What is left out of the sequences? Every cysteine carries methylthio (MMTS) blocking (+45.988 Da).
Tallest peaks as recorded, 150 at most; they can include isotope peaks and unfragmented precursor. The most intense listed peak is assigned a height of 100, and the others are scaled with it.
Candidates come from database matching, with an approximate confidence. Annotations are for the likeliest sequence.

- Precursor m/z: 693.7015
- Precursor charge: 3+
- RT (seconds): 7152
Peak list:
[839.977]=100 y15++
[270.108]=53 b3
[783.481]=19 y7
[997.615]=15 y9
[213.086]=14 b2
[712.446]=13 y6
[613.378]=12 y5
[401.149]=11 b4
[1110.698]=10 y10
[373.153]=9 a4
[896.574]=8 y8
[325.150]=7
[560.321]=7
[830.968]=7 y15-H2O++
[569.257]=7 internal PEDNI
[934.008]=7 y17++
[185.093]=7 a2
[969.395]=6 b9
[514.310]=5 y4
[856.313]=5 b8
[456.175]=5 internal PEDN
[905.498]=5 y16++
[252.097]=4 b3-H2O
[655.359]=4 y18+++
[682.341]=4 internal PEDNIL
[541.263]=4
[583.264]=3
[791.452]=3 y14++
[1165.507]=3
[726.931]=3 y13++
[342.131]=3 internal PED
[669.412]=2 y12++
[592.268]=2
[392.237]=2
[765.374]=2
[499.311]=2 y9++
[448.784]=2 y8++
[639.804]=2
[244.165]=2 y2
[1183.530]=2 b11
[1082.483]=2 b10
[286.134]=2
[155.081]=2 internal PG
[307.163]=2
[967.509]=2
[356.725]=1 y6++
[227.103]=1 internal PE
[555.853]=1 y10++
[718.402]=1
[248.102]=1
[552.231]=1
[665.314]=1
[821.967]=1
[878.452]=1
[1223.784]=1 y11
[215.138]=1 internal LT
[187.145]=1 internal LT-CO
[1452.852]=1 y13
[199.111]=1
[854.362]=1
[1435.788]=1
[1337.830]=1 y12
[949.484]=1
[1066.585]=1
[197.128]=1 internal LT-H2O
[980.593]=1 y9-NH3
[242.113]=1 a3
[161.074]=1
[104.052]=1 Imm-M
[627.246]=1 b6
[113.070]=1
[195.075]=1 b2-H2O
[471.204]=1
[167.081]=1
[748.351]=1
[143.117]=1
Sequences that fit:
  DPGMPEDNILTLAVVNRPK (99%)
Mods: none | Molecular formula: C90H151N25O29S | Precursor error: -0.2 ppm | Matched intensity: 87% | Bonds covered: 16 of 18 | From protein: Venom allergen/ancylostoma secreted protein-like 3 isoform 1 (G4XWX0) | Protein's organism: Heligmosomoides polygyrus | Observed mass: 2078.083 Da | Order not shown by the fragments: N16-R17, P18-K19

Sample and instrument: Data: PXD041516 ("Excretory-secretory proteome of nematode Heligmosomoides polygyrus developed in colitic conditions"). Source species: Heligmosomoides polygyrus bakeri. Protein digestion was performed with trypsin. Tandem mass spectra were obtained on LTQ Orbitrap Elite.